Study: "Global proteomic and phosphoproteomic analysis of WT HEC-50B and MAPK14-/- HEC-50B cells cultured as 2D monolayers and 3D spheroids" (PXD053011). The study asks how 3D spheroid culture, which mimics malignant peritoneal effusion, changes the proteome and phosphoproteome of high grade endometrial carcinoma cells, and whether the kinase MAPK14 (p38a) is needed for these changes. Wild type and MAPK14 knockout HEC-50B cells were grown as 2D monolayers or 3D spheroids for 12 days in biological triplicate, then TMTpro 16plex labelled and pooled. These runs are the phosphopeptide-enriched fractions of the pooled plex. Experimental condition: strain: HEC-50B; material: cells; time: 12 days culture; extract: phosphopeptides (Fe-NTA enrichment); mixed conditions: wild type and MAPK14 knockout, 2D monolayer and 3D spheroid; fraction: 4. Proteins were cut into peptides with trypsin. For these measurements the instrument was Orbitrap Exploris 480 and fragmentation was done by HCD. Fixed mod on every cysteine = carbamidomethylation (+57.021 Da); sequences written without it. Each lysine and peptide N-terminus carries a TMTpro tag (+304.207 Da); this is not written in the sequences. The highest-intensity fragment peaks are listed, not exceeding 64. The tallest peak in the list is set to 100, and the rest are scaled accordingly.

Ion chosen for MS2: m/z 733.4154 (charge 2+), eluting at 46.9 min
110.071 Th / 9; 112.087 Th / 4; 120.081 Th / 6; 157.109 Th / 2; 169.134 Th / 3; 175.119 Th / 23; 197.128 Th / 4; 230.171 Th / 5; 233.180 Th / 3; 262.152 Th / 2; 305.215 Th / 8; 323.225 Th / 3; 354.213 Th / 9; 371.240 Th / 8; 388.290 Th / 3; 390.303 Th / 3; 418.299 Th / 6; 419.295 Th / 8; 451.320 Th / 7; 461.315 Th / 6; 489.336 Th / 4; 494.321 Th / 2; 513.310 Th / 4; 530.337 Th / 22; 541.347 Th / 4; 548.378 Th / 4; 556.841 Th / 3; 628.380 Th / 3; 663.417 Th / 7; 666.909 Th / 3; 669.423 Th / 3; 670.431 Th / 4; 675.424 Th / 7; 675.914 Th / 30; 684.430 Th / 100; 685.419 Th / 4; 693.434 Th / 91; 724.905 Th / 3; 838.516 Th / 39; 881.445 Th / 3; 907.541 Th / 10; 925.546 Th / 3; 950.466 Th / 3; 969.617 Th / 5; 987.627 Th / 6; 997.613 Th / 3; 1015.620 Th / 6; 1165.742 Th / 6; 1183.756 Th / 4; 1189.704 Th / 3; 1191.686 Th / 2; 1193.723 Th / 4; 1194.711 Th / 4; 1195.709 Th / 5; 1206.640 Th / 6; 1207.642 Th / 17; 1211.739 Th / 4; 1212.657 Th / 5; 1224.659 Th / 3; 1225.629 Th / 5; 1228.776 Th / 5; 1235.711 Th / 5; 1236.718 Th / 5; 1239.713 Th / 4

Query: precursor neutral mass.
The m/z less the proton mass (1.00728), all multiplied by 2, is 1464.816 Da.

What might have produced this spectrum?
RS[Phospho]PLSGIPVR
Estimated confidence: 0.99

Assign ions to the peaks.
175.119 y1, 371.240 y3, 541.347 y5, 628.380 y6, 838.516 y8, 461.315 b1, 157.109 y1-H2O, 354.213 y3-NH3, 907.541 y9-H3PO4, 530.337 b2-H3PO4, 997.613 b7-H3PO4, 1193.723 b9-H3PO4, 684.430 prec-H3PO4++, 724.905 prec-NH3++, 169.134 int. PV-CO, 197.128 int. PV, 112.087 Imm-R-NH3, 305.215 tag ion

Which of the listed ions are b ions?
b1.